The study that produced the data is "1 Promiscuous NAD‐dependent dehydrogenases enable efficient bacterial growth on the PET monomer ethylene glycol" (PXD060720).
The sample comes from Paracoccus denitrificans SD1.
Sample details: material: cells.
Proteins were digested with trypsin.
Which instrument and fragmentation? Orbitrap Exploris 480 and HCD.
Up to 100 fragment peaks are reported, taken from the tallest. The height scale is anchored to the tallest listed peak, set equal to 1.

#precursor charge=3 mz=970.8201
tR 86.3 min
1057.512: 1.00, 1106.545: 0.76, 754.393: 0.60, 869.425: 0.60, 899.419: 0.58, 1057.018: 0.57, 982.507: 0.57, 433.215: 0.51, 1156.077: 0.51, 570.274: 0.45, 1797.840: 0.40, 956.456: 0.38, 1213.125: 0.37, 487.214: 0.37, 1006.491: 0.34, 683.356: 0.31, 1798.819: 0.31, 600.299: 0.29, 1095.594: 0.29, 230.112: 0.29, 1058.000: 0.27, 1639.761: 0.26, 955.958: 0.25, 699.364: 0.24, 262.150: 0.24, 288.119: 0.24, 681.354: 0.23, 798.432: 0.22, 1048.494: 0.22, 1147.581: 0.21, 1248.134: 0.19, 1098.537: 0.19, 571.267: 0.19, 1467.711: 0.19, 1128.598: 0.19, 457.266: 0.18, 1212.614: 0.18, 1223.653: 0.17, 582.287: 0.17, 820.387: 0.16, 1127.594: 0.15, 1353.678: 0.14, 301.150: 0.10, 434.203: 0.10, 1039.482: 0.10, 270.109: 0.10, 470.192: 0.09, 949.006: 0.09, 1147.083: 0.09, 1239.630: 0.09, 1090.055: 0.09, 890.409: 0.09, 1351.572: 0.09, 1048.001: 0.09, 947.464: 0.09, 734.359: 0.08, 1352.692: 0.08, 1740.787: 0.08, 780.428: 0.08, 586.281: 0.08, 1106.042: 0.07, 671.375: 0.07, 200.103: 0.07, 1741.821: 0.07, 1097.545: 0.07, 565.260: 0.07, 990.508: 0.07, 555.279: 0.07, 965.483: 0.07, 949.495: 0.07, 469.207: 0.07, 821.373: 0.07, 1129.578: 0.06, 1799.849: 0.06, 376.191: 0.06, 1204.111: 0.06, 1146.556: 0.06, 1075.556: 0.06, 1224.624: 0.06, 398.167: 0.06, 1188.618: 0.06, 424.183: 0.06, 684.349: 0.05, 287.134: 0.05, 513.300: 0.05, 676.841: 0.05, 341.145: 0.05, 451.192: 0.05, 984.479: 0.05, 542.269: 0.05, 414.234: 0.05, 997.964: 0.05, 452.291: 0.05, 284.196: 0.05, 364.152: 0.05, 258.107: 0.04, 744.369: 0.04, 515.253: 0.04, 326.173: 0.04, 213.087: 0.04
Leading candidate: GETQALVVTTLGTGDDEQIIDALHGNSR
Confidence: 99%
Also possible: -
Formula: C121H200N36O47
Theoretical neutral mass: 2909.4367 Da
Mass error: +0.6 ppm
From protein: Polyribonucleotide nucleotidyltransferase (pnp, A1B5P9)
Protein positions: 349-376
Order not fixed by the main ion series: G1-T3, G14-D15, S27-R28
Peak annotations: 200.10: internal-QA; 230.11: internal-TQ; 258.11: internal-EQ; 262.15: y_2; 270.11: b_3-H2O; 284.20: internal-ALV; 288.12: b_3; 301.15: internal-TQA; 376.19: y_3; 398.17: b_4-H2O; 414.23: internal-TQAL; 433.22: y_4; 469.21: b_5-H2O; 470.19: b_5-NH3; 487.21: b_5; 570.27: y_5; 582.29: b_6-H2O; 600.30: b_6; 671.38: a_7; 676.84: y_12++; 681.35: b_7-H2O; 683.36: y_6; 699.36: b_7; 734.36: y_13++; 754.39: y_7; 780.43: b_8-H2O; 798.43: b_8; 820.39: y_15++; 869.43: y_8; 890.41: y_17-H2O++; 899.42: y_17++; 955.96: y_18++; 956.46: y_18++ iso1; 965.48: y_9-NH3; 982.51: y_9; 997.96: y_19-NH3++; 1006.49: y_19++; 1048.00: y_20-H2O++; 1048.49: y_20-NH3++; 1057.02: y_20++; 1057.51: y_20++ iso1; 1095.59: y_10; 1097.55: y_21-H2O++; 1106.55: y_21++; 1147.08: y_22-H2O++; 1147.58: y_22-NH3++; 1156.08: y_22++; 1204.11: y_23-NH3++; 1212.61: y_23++; 1213.13: y_23++ iso1; 1223.65: y_11; 1239.63: b_24++; 1248.13: y_24++; 1352.69: y_12; 1353.68: y_26-H2O++; 1467.71: y_13; 1639.76: y_15; 1740.79: y_16; 1797.84: y_17; 1798.82: b_18-NH3